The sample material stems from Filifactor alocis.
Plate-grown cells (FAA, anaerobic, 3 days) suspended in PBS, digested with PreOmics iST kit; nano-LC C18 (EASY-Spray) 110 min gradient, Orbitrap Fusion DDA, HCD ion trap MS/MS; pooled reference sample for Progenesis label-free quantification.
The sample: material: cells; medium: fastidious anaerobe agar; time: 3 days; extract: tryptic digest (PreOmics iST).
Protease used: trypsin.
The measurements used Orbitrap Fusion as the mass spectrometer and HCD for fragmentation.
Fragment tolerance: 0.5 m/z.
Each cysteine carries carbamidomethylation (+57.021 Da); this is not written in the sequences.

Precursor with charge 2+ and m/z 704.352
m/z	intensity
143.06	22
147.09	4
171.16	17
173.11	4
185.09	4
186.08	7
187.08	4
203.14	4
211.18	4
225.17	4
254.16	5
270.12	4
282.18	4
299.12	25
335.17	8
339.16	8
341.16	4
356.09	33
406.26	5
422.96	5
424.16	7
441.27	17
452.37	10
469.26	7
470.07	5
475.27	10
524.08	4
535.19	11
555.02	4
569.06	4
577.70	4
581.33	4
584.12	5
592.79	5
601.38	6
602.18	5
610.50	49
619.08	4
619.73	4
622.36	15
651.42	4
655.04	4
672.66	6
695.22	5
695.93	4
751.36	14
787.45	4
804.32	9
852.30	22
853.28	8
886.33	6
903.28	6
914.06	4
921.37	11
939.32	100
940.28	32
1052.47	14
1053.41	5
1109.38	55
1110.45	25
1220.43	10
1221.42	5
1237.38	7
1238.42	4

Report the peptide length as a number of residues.
14 residues long.

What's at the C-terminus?
Lysine, K.

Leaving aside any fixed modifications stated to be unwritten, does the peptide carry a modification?
No, none.

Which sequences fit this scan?
GIQGISTESEASTK
Match confidence: 0.99

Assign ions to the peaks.
939.32: y9
1109.38: y11
610.50: y12-H2O 2+
356.09: b4
940.28: y9 isotope
299.12: b3
1110.45: y11 isotope
143.06: a2
852.30: y8
171.16: b2
441.27: a5
622.36: y6
1052.47: y10
751.36: y7
921.37: y9-H2O
535.19: y5
1220.43: y12-NH3
452.37: b5-NH3
335.17: y3
339.16: b4-NH3
853.28: y8 isotope
469.26: b5
406.26: y4
1053.41: y10 isotope
1221.42: y12-NH3 isotope
147.09: y1
282.18: b3-NH3

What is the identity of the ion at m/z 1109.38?
For m/z 1109.38, the assignment is y11: the last 11 residues (GISTESEASTK), charge 1+.

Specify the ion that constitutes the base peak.
The peak at m/z 939.32 is the ion y9, which here means the last 9 residues (STESEASTK), charge 1+.